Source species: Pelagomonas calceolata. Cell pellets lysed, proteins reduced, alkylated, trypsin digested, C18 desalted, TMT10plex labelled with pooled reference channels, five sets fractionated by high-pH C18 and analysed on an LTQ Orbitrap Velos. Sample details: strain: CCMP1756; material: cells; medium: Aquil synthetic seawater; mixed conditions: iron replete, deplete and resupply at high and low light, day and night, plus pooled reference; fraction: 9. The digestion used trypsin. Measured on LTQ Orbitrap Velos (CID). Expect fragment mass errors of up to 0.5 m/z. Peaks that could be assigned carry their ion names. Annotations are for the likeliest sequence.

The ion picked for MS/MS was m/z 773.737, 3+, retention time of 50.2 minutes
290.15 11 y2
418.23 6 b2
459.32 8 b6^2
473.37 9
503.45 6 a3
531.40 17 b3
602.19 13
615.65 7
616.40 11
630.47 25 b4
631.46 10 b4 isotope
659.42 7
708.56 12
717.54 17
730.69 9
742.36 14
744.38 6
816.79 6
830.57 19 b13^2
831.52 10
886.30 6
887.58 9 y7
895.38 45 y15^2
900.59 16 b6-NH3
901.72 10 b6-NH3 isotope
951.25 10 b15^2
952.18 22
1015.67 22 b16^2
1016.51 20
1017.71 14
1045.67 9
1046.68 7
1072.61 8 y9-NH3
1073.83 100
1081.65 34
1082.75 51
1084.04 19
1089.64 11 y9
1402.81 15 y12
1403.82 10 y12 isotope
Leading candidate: [TMT6plex]-GMIVMRPSETTVQQLEDR
Match confidence: firm, 99%
Chemical formula: C94[13C]4H168N27[15N]O32S2
Bonds covered: 9 of 17
Protein match: CCT-theta (PECAL_6P10660, A0A8J2T2J6)
Species: Pelagomonas calceolata